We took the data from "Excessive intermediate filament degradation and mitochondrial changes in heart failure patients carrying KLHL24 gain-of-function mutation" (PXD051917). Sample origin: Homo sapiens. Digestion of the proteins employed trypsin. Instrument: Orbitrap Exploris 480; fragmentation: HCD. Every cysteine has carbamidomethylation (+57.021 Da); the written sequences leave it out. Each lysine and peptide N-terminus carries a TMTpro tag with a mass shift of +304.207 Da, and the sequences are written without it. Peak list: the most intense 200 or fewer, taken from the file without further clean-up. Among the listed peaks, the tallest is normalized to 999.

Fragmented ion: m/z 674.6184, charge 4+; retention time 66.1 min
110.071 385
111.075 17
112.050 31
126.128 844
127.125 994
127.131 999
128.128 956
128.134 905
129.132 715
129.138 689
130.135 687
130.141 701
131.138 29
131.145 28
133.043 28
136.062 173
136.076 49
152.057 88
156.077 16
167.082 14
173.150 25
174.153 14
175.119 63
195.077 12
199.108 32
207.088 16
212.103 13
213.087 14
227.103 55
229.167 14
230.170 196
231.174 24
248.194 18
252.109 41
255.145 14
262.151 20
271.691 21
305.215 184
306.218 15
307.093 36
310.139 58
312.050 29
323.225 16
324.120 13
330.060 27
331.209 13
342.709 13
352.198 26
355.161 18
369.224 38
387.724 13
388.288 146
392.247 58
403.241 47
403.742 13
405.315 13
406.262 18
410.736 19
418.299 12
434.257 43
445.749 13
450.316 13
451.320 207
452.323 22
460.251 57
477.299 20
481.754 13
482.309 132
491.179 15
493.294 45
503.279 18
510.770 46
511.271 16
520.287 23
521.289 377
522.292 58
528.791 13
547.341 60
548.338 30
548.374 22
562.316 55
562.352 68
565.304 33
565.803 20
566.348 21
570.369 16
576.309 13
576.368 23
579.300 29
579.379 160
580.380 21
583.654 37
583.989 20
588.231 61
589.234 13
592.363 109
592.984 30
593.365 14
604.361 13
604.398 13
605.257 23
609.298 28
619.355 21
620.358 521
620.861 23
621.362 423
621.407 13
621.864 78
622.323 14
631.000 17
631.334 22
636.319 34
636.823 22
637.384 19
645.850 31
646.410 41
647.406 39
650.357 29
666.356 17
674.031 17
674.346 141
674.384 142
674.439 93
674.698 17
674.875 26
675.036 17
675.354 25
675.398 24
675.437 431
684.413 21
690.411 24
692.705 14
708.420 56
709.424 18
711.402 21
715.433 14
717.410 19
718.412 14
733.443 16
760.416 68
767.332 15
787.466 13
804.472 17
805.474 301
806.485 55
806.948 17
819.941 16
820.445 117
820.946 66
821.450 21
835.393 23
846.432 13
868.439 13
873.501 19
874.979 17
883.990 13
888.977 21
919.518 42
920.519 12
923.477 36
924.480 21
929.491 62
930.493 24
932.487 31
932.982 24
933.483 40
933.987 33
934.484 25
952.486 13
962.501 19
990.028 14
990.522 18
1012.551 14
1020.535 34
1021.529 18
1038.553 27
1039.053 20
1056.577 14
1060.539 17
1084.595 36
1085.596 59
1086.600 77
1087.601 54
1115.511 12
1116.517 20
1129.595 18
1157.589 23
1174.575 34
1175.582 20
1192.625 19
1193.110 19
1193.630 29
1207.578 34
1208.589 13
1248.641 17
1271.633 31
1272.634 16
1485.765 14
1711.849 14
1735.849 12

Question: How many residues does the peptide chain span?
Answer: 15 residues.

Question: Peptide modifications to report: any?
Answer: Nope.

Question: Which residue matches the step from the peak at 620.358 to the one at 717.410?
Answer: A residue mass of 97.053, that of proline (P), matches the observed gap of 97.052.

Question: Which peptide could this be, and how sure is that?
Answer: SEVPPDYDKHNPEQK
Estimated probability: 0.99

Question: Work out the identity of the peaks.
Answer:
y1 451.320
y2 579.379
y3 708.420
y4 805.474
y4 2+ 403.241
y5 919.518
y6 1056.577
y6 2+ 528.791
y9 2+ 883.990
y11 2+ 990.028
y12 2+ 1038.553
y12 3+ 692.705
b1 392.247
b2 521.289
b3 620.358
b4 717.410
b6 929.491
b8 1207.578
b9 2+ 820.445
b10 2+ 888.977
b10 3+ 592.984
b11 3+ 631.000
y2-NH3 562.352
y3-H2O 690.411
y4-H2O 787.466
y9-H2O 2+ 874.979
b2-H2O 503.279
a2 493.294
a3 592.363
internal-PE-CO 199.108
internal-NP 212.103
internal-PD 213.087
internal-PE 227.103
internal-HN 252.109
internal-PPD 310.139
internal-PEQ 355.161
internal-PDYD 491.179
internal-DK 548.338
internal-KH 570.369
internal-PPDYD 588.231
internal-KHN 684.413
internal-YDK 711.402
internal-PDYDK 923.477
internal-PPDYDK 1020.535
internal-PDYDKH 1060.539
imm. H 110.071
imm. Y 136.076
whole tag 305.215
reporter ion 126.128
reporter ion 127.125
reporter ion 127.131
reporter ion 128.128
reporter ion 128.134
reporter ion 129.132
reporter ion 129.138
reporter ion 130.135
reporter ion 130.141
reporter ion 131.138
reporter ion 131.145
imm. H iso1 111.075
whole tag iso1 306.218
y4 2+ iso1 403.742
y1 iso1 452.323
b2 iso1 522.292
y2 iso1 580.380
internal-PPDYD iso1 589.234
a3 iso1 593.365
b3 iso1 621.362
b11 3+ iso1 631.334
y3 iso1 709.424
b4 iso1 718.412
b9 2+ iso1 820.946
b9 2+ iso2 821.450
y5 iso1 920.519
internal-PDYDK iso1 924.480
b6 iso1 930.493
y11 2+ iso1 990.522
internal-PPDYDK iso1 1021.529
y12 2+ iso1 1039.053
b8 iso1 1208.589

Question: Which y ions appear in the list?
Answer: y1, y2, y3, y4, y5, y6, y9, y11 and y12.

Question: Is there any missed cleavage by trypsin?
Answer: 1; cleavage was missed after K9.

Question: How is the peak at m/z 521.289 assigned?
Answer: The peak at m/z 521.289 is b2: the first 2 residues (SE), charge 1+.